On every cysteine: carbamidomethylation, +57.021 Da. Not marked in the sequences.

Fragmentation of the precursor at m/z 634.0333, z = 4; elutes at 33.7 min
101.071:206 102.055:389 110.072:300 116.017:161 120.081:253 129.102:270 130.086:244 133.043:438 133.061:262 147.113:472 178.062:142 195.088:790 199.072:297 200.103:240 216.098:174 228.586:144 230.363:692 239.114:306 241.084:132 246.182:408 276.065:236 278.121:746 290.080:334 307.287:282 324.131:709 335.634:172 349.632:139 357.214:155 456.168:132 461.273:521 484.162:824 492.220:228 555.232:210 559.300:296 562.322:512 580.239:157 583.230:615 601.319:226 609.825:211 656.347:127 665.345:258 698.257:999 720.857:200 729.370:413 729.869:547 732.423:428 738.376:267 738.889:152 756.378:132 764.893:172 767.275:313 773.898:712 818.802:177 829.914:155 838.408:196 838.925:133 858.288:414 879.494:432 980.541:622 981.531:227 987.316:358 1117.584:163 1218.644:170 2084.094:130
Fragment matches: y1 +K (147.113); y2 +V (246.182); y4 +SQ (461.273); y5 +T (562.322); y7 +VA (732.423); y8 +F (879.494); y9 +T (980.541); y10++ +H (559.300); y11 +T (1218.644); y11++ (609.825); y13++ +QE (738.376); y14++ +A (773.898); b2 +GH (195.088); b3 +E (324.131); b4 +C (484.162); b5 +V (583.230); b6 +D (698.257); b6++ (349.632); b7 +C (858.288); y1-H2O (129.102); y1-NH3 (130.086); y3-NH3 (357.214); y11-NH3++ (601.319); y12-H2O++ (665.345); y13-H2O++ (729.370); y13-NH3++ (729.869); y14-H2O++ (764.893); y15-NH3++ (829.914); b14-H2O++ (818.802); a4 (456.168); a5 (555.232); int(AQ) (200.103); int(SQ) (216.098); int(TH) (239.114); int(DC) (276.065); int(EC) (290.080); imm(Q) (101.071); imm(E) (102.055); imm(H) (110.072); imm(F) (120.081); imm(C(cam)) (133.043)
Peptide: GHECVDCEAQETHTFVATSQVK
Confidence: very strong
Modified residues: only the fixed ones; Molecular formula: C104H161N31O39S2; Theoretical neutral mass: 2532.1009 Da; Share of listed intensity explained: 73%; Bonds covered: 17 of 21; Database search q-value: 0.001

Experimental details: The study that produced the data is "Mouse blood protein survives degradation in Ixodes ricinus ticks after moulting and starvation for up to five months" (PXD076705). Sample origin: Ixodes ricinus. Conditions of this sample: material: whole tick protein extract (pooled ticks). For digestion, trypsin was used. MS2 spectra: HCD, acquired on Q Exactive HF.